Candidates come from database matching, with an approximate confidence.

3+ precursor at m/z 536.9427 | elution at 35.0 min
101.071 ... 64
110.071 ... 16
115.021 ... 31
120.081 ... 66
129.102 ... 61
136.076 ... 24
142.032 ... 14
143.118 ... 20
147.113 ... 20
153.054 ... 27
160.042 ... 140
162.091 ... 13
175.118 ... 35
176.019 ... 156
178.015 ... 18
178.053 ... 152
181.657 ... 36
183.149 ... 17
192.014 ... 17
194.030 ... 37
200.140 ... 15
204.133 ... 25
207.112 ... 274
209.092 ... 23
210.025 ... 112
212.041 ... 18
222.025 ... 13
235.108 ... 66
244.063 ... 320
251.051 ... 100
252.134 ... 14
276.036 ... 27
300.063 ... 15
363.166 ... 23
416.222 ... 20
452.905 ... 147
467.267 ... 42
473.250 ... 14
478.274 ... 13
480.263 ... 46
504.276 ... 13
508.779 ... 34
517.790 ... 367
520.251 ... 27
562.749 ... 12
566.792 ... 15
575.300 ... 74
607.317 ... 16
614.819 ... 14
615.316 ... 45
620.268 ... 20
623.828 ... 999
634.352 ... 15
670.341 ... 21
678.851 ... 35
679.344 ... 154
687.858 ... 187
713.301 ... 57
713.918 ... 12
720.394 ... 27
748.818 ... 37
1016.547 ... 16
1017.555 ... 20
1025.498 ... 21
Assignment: SFQPDTGRIE[Carbamidomethyl]VFR
P(correct): 45%
Alternatives: anything else [55%]
Ion assignments: 101.071 imm. Q, 120.081 imm. F, 175.118 y(1), 207.112 a(2), 235.108 b(2), 363.166 b(3), 416.222 y(10)³⁺, 467.267 y(7)²⁺, 508.779 y(8)-H2O²⁺, 517.790 y(8)²⁺, 566.792 y(9)-NH3²⁺, 575.300 y(9)²⁺, 607.317 y(4), 614.819 y(10)-H2O²⁺, 615.316 y(10)-NH3²⁺, 623.828 y(10)²⁺, 678.851 y(11)-H2O²⁺, 679.344 y(11)-NH3²⁺, 687.858 y(11)²⁺, 720.394 y(5), 1017.555 y(8)-NH3

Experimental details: This one is from Mus musculus. Sample conditions: material: keratinocytes; genotype: Cre-inducible TurboID-MAP3K1 transgenic. Digestion was done with trypsin. Instrument used: Orbitrap Eclipse. Fragmentation used: HCD.